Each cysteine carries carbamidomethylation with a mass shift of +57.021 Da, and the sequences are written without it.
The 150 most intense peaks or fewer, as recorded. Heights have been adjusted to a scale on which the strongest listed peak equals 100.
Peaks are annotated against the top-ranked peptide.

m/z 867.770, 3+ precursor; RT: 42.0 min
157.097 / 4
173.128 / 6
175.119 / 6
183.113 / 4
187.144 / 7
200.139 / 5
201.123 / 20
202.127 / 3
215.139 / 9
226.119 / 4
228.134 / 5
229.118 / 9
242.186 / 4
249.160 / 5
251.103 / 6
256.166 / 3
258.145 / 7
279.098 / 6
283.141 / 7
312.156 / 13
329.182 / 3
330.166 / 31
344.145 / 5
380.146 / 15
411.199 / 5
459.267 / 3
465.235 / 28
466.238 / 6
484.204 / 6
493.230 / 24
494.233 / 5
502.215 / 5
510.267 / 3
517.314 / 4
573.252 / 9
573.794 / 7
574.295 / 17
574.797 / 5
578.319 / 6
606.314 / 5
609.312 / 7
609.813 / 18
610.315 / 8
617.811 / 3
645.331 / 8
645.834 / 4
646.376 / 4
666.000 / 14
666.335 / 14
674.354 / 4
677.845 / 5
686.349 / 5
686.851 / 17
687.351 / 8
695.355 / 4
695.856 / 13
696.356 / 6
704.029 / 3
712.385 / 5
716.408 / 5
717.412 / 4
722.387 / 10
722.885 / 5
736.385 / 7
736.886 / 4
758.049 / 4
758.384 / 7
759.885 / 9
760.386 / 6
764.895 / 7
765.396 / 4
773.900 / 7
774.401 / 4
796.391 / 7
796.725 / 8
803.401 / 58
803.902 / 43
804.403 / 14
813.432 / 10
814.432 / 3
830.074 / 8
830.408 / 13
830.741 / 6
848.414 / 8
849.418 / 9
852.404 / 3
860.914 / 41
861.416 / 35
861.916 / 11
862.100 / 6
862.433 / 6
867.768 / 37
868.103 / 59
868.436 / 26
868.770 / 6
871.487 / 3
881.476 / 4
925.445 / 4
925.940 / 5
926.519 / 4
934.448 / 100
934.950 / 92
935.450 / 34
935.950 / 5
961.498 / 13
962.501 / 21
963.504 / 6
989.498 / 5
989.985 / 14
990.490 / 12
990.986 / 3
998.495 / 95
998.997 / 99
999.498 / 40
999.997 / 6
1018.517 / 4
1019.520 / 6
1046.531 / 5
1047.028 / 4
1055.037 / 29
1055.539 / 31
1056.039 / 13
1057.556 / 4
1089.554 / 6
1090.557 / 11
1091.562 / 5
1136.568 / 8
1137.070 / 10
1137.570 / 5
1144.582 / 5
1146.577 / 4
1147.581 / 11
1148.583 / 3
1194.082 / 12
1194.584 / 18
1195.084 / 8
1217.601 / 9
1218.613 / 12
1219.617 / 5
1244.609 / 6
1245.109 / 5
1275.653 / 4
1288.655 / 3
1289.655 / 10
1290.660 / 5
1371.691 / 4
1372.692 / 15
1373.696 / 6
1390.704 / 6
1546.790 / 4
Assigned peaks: 175.12 (y1); 459.27 (y4); 617.81 (y11 2+); 674.35 (y12 2+); 759.89 (y14 2+); 803.40 (y15 2+); 860.91 (y16 2+); 934.45 (y17 2+); 998.50 (y18 2+); 1055.04 (y19 2+); 1136.57 (y20 2+); 758.05 (y20 3+); 1194.08 (y21 2+); 796.39 (y21 3+); 1244.61 (y22 2+); 830.07 (y22 3+); 215.14 (b2); 330.17 (b3); 493.23 (b4); 606.31 (b5); 881.48 (b7); 712.39 (y7-NH3); 813.43 (y8-NH3); 926.52 (y9-NH3); 1057.56 (y10-NH3); 852.40 (y16-NH3 2+); 925.45 (y17-H2O 2+); 925.94 (y17-NH3 2+); 989.50 (y18-H2O 2+); 989.99 (y18-NH3 2+); 1046.53 (y19-NH3 2+); 312.16 (b3-H2O); 187.14 (a2); 465.24 (a4); 578.32 (a5); 862.10 (precursor-NH3 3+); 867.77 (precursor 3+); 200.14 (internal NL-CO); 228.13 (internal NL); 242.19 (internal IK); 251.10 (internal DY-CO); 279.10 (internal DY); 329.18 (internal ITGG); 380.15 (internal TDY); 466.24 (a4 13C); 494.23 (b4 13C); 758.38 (y20 3+ 13C); 760.39 (y14 2+ 13C); 796.73 (y21 3+ 13C); 803.90 (y15 2+ 13C); 804.40 (y15 2+ 13C2); 814.43 (y8-NH3 13C); 830.41 (y22 3+ 13C); 830.74 (y22 3+ 13C2); 861.42 (y16 2+ 13C); 861.92 (y16 2+ 13C2); 862.43 (precursor-NH3 3+ 13C); 868.10 (precursor 3+ 13C); 868.44 (precursor 3+ 13C2); 868.77 (precursor 3+ 13C3); 934.95 (y17 2+ 13C); 935.45 (y17 2+ 13C2); 935.95 (y17 2+ 13C3); 990.49 (y18-NH3 2+ 13C); 990.99 (y18-NH3 2+ 13C2); 999.00 (y18 2+ 13C); 999.50 (y18 2+ 13C2); 1000.00 (y18 2+ 13C3); 1047.03 (y19-NH3 2+ 13C); 1055.54 (y19 2+ 13C); 1056.04 (y19 2+ 13C2); 1137.07 (y20 2+ 13C); 1137.57 (y20 2+ 13C2); 1194.58 (y21 2+ 13C); 1195.08 (y21 2+ 13C2); 1245.11 (y22 2+ 13C)
Candidate: ITDYIKFDSGNLCMITGGRNLGR (0.99)
Elemental formula: C111H181N33O35S2; Calculated mass: 2600.2839 Da; Intensity explained: 71%; Bond coverage: 13 of 22; From protein: Small ribosomal subunit protein eS4 (RpS4, P41042); Location: 169-191; Stretches of unproven order: G10-N11, C13-R19, N20-G22

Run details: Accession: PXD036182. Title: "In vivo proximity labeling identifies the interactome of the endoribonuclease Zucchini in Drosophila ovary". The sample was prepared from Drosophila melanogaster. Sample conditions: material: ovary; genotype: transgenic Zucchini-TurboID; treatment: bait: Zucchini-TurboID; extract: streptavidin-enriched biotinylated peptides. Proteins were cut into peptides with trypsin. MS instrument: Orbitrap Eclipse | fragmentation: HCD.